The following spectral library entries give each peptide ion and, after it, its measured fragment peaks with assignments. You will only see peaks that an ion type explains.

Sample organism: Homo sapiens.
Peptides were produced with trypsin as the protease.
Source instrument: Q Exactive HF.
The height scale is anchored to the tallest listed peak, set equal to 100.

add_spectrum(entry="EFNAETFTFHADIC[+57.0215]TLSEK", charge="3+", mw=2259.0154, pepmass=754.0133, m_z=np.array([1421.669,1320.624,1173.555,1036.497,992.456,965.458,949.426,935.437,899.918,890.912,850.432,835.397,784.873,737.350,711.339,660.814,587.281,577.320,476.271,462.200,444.187,391.160,386.183,373.150,363.187,350.170,332.160,315.131,302.135,285.134,277.118,276.157,262.118,259.108,258.145,249.123,201.087,186.089,158.092]), relInt=np.array([10.4,16.4,37.5,51.2,10.7,24.8,4.2,9.2,13.8,10.5,16.4,21.6,11.4,17.0,9.8,6.5,16.7,8.9,9.5,5.6,28.7,8.4,5.0,100.0,34.0,5.2,6.9,7.5,3.8,8.0,14.2,9.2,7.9,38.9,8.8,82.6,6.3,22.9,9.7]), ion=["y(12)","y(11)","y(10)","y(9)","y(17)^2","y(8)","b(16)^2","y(16)^2","y(15)^2","y(15)-H2O^2","y(7)","y(14)^2","y(13)^2","y(6)","y(12)^2","y(11)^2","y(10)^2","y(5)","y(4)","b(4)","b(4)-H2O","b(3)","internal TFH","b(3)-H2O","y(3)","internal TFT","internal TFT-H2O","internal NAE","internal AET","internal FH","b(2)","y(2)","internal FN","b(2)-H2O","y(2)-H2O","a(2)","internal AE","internal NA","internal NA-CO"])
Certainty: confident, 99%